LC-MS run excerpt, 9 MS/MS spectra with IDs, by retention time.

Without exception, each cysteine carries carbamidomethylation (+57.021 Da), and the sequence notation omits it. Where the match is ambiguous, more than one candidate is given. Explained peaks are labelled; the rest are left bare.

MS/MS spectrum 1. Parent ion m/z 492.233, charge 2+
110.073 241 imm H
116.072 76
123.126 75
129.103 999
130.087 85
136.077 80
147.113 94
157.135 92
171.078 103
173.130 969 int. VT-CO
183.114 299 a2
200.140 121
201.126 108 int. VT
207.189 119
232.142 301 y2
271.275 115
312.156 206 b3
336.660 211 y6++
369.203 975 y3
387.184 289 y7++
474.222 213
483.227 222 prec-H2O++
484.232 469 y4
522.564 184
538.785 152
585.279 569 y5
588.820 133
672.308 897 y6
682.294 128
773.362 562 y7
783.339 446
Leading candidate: [-17.0265]-QVTSTDHGR
Confidence: 99%
Modified residues: cyclisation to pyroglutamate on the N-terminus
Elemental formula: C39H62N14O16
Intensity explained: 66%
Residues the ladder does not order: Q1-V2, G8-R9

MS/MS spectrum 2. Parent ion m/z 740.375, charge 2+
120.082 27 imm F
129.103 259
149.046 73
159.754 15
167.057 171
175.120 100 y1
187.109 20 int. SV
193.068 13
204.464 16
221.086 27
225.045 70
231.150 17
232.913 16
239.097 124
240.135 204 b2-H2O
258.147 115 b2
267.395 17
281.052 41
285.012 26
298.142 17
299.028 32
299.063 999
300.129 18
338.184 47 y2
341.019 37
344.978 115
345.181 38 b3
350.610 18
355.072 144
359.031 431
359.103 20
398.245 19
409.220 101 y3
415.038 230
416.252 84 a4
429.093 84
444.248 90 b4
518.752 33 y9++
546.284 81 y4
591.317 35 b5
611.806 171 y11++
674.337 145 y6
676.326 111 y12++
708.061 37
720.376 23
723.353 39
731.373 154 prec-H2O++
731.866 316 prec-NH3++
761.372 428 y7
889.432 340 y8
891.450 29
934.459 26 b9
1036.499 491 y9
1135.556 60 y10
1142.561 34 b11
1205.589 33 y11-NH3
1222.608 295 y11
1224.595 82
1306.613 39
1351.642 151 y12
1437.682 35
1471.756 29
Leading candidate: KESVFQSGAHAYR
Confidence: 99%
Modified residues: none
Elemental formula: C65H98N20O20
Intensity explained: 53%
Residues the ladder does not order: G8-A9

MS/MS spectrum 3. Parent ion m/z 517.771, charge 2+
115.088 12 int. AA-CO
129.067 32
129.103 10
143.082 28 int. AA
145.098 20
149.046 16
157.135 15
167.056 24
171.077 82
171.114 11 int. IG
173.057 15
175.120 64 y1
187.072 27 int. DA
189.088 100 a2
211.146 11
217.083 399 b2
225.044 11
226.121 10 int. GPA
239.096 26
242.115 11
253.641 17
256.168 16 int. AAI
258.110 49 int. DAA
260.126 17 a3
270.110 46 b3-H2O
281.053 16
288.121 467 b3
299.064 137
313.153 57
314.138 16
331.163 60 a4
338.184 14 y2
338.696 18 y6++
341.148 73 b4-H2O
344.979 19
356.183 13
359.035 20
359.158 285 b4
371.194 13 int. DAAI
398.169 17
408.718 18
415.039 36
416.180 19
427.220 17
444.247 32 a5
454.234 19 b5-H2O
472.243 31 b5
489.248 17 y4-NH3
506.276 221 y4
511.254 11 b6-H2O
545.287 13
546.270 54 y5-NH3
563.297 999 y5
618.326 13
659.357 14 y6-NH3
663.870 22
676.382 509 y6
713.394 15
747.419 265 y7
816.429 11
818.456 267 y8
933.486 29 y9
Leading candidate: TDAAIGPAYR
Confidence: 99%
Modified residues: none
Elemental formula: C45H71N13O15
Intensity explained: 85%
Residues the ladder does not order: P7-A8

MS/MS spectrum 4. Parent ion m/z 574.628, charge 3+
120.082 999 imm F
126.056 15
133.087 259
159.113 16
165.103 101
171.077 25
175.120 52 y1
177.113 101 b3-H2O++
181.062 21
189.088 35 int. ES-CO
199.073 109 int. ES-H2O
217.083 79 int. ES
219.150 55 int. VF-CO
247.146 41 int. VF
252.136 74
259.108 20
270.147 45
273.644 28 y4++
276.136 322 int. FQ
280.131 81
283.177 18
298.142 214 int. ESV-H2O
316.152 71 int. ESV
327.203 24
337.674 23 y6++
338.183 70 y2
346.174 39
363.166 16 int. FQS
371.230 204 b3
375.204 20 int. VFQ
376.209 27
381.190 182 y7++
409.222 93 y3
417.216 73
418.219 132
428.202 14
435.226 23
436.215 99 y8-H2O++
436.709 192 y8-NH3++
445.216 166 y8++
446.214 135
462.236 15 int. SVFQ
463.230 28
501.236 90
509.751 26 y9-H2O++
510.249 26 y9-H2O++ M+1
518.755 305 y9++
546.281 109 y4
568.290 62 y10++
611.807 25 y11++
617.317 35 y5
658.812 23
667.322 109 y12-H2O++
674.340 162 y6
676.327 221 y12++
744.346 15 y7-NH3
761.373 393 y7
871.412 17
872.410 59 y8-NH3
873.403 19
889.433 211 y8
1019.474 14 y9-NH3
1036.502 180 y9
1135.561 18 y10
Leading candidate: LQ[+0.9840]KESVFQSGAHAYR
Confidence: 99%
Modified residues: deamidation on Q2
Elemental formula: C76H116N22O24
Intensity explained: 80%
Residues the ladder does not order: L1-K3

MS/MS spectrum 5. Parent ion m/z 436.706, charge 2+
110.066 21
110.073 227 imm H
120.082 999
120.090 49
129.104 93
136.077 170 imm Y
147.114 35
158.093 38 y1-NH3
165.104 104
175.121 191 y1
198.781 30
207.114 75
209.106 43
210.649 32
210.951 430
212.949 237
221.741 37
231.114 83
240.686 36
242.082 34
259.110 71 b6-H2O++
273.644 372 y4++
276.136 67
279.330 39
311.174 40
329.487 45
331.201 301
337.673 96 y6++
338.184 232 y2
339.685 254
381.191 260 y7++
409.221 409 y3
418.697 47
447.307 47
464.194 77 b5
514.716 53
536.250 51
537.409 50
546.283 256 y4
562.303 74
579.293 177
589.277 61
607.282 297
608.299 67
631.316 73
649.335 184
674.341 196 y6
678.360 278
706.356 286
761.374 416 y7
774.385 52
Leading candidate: [-17.0265]-QSGAHAYR
Confidence: 99%
Modified residues: cyclisation to pyroglutamate on the N-terminus
Elemental formula: C37H53N13O12
Intensity explained: 38%
Residues the ladder does not order: G3-A4

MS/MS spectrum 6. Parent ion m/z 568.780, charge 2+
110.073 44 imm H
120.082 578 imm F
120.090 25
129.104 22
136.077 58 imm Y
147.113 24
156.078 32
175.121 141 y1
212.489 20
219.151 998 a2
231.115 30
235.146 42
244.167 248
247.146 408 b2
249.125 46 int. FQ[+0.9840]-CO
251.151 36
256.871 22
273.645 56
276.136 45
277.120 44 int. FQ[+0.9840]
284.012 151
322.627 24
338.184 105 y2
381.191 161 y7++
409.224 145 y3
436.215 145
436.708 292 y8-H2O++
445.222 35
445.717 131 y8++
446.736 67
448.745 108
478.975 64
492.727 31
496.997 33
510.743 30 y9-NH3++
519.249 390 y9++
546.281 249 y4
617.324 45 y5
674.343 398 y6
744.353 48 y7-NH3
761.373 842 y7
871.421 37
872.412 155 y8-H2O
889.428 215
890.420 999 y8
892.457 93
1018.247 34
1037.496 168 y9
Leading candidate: VFQ[+0.9840]SGAHAYR
Confidence: 99%
Modified residues: deamidation on Q3
Elemental formula: C51H73N15O15
Intensity explained: 80%
Residues the ladder does not order: none

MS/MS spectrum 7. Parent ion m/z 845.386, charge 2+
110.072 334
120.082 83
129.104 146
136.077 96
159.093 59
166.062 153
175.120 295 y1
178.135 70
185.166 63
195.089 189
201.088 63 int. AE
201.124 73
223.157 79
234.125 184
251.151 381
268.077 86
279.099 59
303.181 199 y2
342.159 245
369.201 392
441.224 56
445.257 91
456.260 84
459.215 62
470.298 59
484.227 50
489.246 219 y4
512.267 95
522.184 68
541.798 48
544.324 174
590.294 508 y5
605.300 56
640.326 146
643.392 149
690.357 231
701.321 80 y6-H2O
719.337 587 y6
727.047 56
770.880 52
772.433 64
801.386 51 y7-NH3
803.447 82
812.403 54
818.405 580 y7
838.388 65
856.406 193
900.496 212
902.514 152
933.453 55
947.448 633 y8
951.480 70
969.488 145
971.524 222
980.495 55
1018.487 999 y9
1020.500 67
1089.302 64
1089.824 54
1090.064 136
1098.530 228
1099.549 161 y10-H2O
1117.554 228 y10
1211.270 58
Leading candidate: [+42.0106]-LECQVAEVETGEQR
Confidence: 90%
Modified residues: acetylation on the N-terminus
Elemental formula: C68H112N20O28S
Intensity explained: 43%
Residues the ladder does not order: L1-Q4, G11-E12

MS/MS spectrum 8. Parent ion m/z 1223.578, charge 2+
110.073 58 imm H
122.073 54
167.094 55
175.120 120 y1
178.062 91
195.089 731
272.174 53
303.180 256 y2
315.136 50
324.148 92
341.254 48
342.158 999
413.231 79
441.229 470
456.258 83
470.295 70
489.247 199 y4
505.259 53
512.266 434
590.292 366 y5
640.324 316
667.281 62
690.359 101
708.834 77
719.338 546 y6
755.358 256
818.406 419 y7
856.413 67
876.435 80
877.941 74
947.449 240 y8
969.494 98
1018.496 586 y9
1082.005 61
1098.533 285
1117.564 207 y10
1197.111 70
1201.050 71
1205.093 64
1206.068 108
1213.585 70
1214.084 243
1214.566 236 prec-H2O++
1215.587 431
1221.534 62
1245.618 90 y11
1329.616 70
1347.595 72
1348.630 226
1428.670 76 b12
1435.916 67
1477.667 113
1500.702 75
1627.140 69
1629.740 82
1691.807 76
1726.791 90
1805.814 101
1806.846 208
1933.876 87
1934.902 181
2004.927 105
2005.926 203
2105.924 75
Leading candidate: HFVAQDTLECQVAEVETGEQR
Confidence: 95%
Modified residues: only the fixed ones
Elemental formula: C102H160N30O38S
Intensity explained: 30%
Residues the ladder does not order: H1-C10, G18-E19

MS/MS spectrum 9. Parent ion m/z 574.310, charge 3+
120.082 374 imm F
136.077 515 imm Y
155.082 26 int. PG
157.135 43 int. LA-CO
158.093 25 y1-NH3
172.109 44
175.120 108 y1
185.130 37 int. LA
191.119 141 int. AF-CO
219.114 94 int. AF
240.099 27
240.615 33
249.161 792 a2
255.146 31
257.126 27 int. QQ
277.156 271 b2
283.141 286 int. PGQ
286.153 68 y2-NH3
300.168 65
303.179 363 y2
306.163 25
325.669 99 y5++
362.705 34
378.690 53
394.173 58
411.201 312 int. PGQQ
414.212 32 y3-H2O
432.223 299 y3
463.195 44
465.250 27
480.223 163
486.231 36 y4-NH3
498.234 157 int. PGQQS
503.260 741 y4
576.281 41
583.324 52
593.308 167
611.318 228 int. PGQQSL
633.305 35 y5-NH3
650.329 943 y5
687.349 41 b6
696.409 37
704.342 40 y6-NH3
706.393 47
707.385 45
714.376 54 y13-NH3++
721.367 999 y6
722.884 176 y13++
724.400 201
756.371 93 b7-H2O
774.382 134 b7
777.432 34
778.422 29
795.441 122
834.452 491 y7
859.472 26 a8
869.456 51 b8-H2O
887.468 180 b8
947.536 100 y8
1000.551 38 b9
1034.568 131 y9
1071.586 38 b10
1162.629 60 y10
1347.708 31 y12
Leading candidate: YLPGQQSLLAFAEQR
Confidence: 99%
Modified residues: none
Elemental formula: C78H121N21O23
Intensity explained: 86%
Residues the ladder does not order: Y1-L2, G4-Q5

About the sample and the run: Organism of origin: Homo sapiens. Fragmentation: HCD.